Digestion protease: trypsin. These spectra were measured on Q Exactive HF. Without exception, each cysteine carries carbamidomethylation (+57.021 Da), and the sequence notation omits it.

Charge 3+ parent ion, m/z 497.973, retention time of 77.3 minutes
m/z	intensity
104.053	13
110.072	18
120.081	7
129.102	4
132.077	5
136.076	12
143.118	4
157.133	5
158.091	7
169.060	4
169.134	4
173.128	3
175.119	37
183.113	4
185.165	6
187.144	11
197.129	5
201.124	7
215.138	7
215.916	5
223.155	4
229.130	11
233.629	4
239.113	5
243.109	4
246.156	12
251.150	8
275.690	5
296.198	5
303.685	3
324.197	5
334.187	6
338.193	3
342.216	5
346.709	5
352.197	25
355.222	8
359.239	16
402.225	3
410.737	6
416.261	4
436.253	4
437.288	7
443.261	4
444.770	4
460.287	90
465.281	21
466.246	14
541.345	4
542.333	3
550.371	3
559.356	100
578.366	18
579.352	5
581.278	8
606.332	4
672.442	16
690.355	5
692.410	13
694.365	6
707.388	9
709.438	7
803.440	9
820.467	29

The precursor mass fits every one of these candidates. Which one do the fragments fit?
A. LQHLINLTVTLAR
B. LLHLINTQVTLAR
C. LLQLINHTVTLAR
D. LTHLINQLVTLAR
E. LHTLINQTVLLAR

The answer is LTHLINQLVTLAR, option D.

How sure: secure, 99%
Identified fragments:
175.119	y1
246.156	y2
359.239	y3
460.287	y4
559.356	y5
672.442	y6
215.138	b2
352.197	b3
465.281	b4
578.366	b5
692.410	b6
346.709	b6 2+
820.467	b7
410.737	b7 2+
158.091	y1-NH3
229.130	y2-NH3
342.216	y3-NH3
443.261	y4-NH3
541.345	y5-H2O
542.333	y5-NH3
197.129	b2-H2O
334.187	b3-H2O
338.193	b6-NH3 2+
803.440	b7-NH3
402.225	b7-NH3 2+
187.144	a2
437.288	a4
550.371	a5
173.128	int. VT-CO
183.113	int. VT-H2O
201.124	int. VT
223.155	int. HL-CO
239.113	int. TH
243.109	int. NQ
251.150	int. HL
110.072	imm. H